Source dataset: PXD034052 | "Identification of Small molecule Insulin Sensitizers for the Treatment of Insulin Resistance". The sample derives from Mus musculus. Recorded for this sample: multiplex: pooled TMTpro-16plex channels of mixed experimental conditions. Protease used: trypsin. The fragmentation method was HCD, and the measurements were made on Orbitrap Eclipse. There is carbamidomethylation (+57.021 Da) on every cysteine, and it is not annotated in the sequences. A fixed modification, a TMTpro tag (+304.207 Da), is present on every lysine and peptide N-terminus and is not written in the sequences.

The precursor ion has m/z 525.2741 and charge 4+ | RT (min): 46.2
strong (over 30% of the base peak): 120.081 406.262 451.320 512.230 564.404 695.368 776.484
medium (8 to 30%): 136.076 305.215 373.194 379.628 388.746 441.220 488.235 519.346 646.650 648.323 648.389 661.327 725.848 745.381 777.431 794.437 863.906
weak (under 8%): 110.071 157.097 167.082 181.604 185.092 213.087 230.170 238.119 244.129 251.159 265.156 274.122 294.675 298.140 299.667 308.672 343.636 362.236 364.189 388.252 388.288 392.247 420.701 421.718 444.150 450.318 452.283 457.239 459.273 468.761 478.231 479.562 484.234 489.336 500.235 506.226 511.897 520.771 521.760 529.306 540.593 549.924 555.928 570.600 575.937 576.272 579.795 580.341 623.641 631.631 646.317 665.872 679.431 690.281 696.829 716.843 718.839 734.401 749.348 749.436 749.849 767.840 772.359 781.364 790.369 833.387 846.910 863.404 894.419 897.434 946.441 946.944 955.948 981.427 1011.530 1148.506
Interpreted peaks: none
Putative peptide: unidentified
Neutral mass: 2097.067 Da